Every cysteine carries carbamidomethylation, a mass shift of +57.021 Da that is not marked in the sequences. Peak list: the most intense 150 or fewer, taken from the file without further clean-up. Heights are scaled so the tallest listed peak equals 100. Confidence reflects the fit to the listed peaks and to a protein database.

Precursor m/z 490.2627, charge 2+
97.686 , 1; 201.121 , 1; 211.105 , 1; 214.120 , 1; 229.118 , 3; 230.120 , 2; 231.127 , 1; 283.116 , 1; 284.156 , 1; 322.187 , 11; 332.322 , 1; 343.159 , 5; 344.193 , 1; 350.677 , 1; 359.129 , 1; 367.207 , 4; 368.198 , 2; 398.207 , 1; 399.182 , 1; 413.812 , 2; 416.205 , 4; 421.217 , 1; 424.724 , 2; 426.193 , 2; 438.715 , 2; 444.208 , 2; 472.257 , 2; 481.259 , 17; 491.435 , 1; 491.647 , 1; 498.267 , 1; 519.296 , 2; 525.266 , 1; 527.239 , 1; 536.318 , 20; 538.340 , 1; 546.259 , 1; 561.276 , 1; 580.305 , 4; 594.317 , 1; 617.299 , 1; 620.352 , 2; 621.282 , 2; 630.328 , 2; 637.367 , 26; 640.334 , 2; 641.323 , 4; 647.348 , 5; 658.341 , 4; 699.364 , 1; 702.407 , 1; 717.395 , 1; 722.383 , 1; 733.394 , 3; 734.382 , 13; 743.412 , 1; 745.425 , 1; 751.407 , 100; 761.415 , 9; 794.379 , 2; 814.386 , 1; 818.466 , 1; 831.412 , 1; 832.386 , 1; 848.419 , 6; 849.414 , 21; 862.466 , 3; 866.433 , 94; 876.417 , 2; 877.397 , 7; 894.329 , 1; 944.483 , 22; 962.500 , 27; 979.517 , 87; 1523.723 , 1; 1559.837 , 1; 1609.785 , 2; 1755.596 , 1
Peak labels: y(2) +FR = 322.19 | y(3) +K(hib) = 536.32 | y(4) +T = 637.37 | y(5) +N = 751.41 | y(6) +D = 866.43 | b(2) +LD = 229.12 | b(3) +N = 343.16 | b(4) +T = 444.21 | b(5) +K(hib) = 658.34 | y(3)-NH3 = 519.30 | y(5)-H2O = 733.39 | y(5)-NH3 = 734.38 | y(5)-H2O^2+ = 367.21 | y(6)-H2O = 848.42 | y(6)-NH3 = 849.41 | b(2)-H2O = 211.11 | b(4)-H2O = 426.19 | b(5)-H2O = 640.33 | a(2) = 201.12 | precursor-H2O^2+ = 481.26 | precursor = 979.52
First choice: LDNTK(hib)FR (prob. 90%)
Calculated mass: 978.5134 Da; Precursor error: -2.6 ppm; Matched intensity: 75%; Cleavages seen: 5 of 6; Protein match: Serine/arginine-rich splicing factor 1 (Srsf1, Q6PDM2); Organism: Mus musculus

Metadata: Species: Mus musculus. The peptides result from digestion with trypsin. Instrument: timsTOF Pro. Charge deconvolution was applied to those fragments whose charge was readable.